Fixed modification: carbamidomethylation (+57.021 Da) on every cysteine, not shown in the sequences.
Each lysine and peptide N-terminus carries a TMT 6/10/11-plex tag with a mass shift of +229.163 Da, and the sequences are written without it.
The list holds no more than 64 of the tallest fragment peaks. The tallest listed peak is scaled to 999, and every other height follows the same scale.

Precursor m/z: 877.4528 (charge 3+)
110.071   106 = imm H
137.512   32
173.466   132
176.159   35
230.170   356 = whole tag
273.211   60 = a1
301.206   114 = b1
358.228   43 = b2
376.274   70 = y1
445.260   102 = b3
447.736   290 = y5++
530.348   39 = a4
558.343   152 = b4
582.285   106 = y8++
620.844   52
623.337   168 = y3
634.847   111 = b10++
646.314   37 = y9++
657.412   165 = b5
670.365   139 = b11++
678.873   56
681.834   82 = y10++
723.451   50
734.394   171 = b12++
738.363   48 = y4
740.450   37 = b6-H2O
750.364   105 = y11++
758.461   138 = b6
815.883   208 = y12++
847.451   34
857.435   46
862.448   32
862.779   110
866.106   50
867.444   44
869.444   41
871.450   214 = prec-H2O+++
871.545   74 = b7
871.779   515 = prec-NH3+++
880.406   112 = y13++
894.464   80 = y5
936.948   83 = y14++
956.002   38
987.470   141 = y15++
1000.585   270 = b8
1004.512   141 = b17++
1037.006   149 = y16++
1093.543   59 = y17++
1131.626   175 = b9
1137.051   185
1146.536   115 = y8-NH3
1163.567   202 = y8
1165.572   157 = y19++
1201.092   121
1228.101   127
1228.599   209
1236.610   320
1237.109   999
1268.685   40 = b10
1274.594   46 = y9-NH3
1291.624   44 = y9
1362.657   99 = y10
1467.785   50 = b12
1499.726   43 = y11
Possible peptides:
1. AGSIVTIEMHAQPGDRDCSK 99%
Theoretical neutral mass: 2629.3358 Da | Backbone bonds with an ion: 16 of 19 | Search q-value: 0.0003 | Protein match: lytic cellulose monooxygenase (C4-dehydrogenating) (CTHT_0022130, G0S408)

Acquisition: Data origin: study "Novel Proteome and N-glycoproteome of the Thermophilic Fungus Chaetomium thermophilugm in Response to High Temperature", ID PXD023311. The analysed material came from Thermochaetoides thermophila. Sample conditions: strain: CGMCC 3.17990; material: mycelium; medium: CCM medium; time: 3 days growth; temperature: 30, 50 and 55 °C mixed in one TMT set; fraction: 1. Proteolytic enzyme: trypsin. How were the spectra acquired? On Q Exactive Plus, using HCD.